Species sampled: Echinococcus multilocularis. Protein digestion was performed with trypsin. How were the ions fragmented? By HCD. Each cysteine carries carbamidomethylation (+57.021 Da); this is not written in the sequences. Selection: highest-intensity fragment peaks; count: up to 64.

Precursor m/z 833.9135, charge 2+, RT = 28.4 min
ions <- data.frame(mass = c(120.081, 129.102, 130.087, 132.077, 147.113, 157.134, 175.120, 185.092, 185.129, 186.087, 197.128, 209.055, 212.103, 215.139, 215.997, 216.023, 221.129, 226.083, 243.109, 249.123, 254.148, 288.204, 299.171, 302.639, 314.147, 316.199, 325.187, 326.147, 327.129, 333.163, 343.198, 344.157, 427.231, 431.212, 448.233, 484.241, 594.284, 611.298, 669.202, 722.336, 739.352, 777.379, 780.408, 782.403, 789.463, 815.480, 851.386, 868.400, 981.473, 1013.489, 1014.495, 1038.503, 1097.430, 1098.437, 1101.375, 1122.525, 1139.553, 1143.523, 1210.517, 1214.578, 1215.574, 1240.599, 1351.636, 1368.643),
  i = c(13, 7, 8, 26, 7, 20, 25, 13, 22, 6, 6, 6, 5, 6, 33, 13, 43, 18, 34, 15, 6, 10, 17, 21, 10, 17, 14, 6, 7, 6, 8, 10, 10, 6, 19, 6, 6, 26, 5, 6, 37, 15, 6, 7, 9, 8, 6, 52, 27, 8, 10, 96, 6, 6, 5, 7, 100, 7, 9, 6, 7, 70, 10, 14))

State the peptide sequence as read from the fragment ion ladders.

Neutral precursor mass: 1665.812 Da, from m/z 833.9135 at charge 2+.

Starting from water plus a proton (19.018), the y series reads from the C-terminus:
y1 175.120: +156.102 = R
y2 288.204: +113.084 = L/I
y3 448.233: +160.029 = C(+57.02)
y4 611.298: +163.065 = Y
y5 739.352: +128.054 = Q
y6 868.400: +129.048 = E
y7 981.473: +113.073 = L/I
y8 1038.503: +57.030 = G
y9 1139.553: +101.050 = T
y10 1240.599: +101.046 = T
How far from the last y ion to MH+? 426.22 = an unresolved gap

b series | from N-terminus | start H+ (1.007):
b2 185.129: +184.122 = a gap consistent with A + L/I
b3 299.171: +114.042 = N
b4 427.231: +128.060 = Q

These steps get as far as <gap 184.122>NQTTGLEQYCLR, leaving the gaps open. L = Leu or Ile.

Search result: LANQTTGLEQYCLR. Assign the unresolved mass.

184.122 Da is LA, whose residues add up to 184.121.
Total: 1665.814 Da calculated, 1665.812 Da from the precursor.

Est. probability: 99%
Fragment ions:
* 157.134 = a2+
* 175.120 = y1+
* 185.129 = b2+
* 186.087 = int(AN)
* 243.109 = int(NQ)
* 288.204 = y2+
* 299.171 = b3+
* 314.147 = int(ANQ)
* 326.147 = int(NQT-H2O)
* 344.157 = int(NQT)
* 427.231 = b4+
* 431.212 = y3-NH3+
* 448.233 = y3+
* 611.298 = y4+
* 722.336 = y5-NH3+
* 739.352 = y5+
* 777.379 = y13++
* 782.403 = b8-NH3+
* 868.400 = y6+
* 981.473 = y7+
* 1038.503 = y8+
* 1122.525 = y9-NH3+
* 1139.553 = y9+
* 1240.599 = y10+
* 1351.636 = y11-NH3+